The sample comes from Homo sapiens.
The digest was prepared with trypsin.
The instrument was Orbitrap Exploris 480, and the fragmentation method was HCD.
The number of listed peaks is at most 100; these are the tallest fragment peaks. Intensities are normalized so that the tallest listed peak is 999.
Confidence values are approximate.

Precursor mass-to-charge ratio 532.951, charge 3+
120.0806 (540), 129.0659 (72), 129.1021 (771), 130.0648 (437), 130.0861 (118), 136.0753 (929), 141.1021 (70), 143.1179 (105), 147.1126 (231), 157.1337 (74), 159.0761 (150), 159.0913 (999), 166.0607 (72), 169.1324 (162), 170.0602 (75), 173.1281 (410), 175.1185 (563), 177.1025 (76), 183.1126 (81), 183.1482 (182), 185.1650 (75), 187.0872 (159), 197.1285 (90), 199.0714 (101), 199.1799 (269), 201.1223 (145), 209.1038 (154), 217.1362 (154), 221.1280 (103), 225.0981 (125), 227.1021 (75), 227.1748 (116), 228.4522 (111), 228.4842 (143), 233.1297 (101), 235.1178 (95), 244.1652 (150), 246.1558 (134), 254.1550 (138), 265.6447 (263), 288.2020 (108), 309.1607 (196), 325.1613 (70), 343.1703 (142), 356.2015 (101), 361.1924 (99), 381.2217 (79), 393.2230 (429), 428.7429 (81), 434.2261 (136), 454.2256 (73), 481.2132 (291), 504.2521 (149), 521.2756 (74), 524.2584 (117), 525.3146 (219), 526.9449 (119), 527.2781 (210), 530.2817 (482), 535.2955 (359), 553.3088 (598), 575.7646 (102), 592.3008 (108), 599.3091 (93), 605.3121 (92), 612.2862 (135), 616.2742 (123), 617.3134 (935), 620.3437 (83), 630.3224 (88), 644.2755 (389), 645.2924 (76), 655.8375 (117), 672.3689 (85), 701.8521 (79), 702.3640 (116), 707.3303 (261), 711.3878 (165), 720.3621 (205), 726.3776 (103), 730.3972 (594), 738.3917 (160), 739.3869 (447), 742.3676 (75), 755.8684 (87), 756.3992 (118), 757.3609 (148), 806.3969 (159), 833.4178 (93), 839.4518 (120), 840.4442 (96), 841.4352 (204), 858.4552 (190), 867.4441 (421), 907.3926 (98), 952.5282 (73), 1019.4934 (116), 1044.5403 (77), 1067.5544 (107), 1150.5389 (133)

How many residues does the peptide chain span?
Number of residues: 13.

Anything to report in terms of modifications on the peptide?
No modifications to list.

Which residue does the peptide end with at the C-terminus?
That is arginine (R).

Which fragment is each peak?
175.1185 → y1 +R
246.1558 → y2 +A
393.2230 → y3 +F
530.2817 → y4 +H
265.6447 → y4^2
617.3134 → y5 +S
309.1607 → y5^2
730.3972 → y6 +L
858.4552 → y7 +Q
1044.5403 → y8 +W
343.1703 → b3 +EGR
553.3088 → b5 +PI
739.3869 → b6 +W
867.4441 → b7 +Q
434.2261 → b7^2
1067.5544 → b9 +LS
599.3091 → y5-18
840.4442 → y7-18
841.4352 → y7-17
325.1613 → b3-18
535.2955 → b5-18
361.1924 → b6-18^2
159.0761 → a2
525.3146 → a5
711.3878 → a6
839.4518 → a7
526.9449 → prec-18^3
527.2781 → prec-17^3
173.1281 → internal LS-28
183.1126 → internal LS-18
201.1223 → internal LS
225.0981 → internal SH
120.0806 → imm F
159.0913 → imm W

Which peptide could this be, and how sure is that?
* EGRPIWQLSHFAR (high)

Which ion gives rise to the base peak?
m/z: 159.0913 | Ion: imm W | Description: the immonium ion of tryptophan

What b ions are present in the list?
b3, b5, b6, b7 and b9.

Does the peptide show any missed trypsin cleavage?
Count: 0.

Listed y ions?
y1, y2, y3, y4, y5, y6, y7 and y8.